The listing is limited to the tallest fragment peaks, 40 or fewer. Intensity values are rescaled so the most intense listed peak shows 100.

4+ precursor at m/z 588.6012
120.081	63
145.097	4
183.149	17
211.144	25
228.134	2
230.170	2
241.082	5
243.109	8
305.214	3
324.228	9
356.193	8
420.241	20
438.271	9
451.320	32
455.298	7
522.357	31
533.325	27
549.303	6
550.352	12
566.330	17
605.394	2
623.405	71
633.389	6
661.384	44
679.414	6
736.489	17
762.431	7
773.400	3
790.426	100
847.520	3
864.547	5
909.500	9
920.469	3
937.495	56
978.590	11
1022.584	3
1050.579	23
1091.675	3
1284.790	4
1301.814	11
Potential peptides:
  [TMTpro]-DLQEFIPLINQITAK[TMTpro]	99%
Formula: C96[13C]14H181N21[15N]4O30
Precursor error: -0.0 ppm
Source protein: Exportin-T (Xpot, A0A8I5ZT11)
Position in protein: 738-752
Taxon: Rattus norvegicus
Measured neutral mass: 2350.376 Da
Residues the ladder does not order: P7-L8
Fragment ions:
  120.08 immonium F
  183.15 internal IP-CO
  211.14 internal IP
  228.13 internal IN
  243.11 internal NQ
  305.21 cleaved tag
  324.23 internal IPL
  356.19 internal INQ
  420.24 b1+
  438.27 internal PLIN
  451.32 y1+
  522.36 y2+
  533.33 b2+
  566.33 internal PLINQ
  605.39 y3-H2O+
  623.41 y3+
  633.39 a3+
  661.38 b3+
  679.41 internal PLINQI
  736.49 y4+
  762.43 a4+
  773.40 b4-NH3+
  790.43 b4+
  847.52 y5-NH3+
  864.55 y5+
  909.50 a5+
  920.47 b5-NH3+
  937.50 b5+
  978.59 y6+
  1022.58 a6+
  1050.58 b6+
  1091.68 y7+
  1284.79 y9-NH3+
  1301.81 y9+

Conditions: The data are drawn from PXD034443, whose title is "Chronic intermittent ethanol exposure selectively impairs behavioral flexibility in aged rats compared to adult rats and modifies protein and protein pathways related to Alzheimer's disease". The sample is from Rattus norvegicus. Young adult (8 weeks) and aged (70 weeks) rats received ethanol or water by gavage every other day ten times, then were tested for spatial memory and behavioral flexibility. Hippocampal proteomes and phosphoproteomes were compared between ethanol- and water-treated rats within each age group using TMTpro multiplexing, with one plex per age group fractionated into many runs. Conditions of this sample: material: hippocampus; time: aged (70 weeks old at start); tmt mix: ethanol gavage and water gavage rats; fraction: 5. enzyme=trypsin. MS/MS acquired on Q Exactive HF.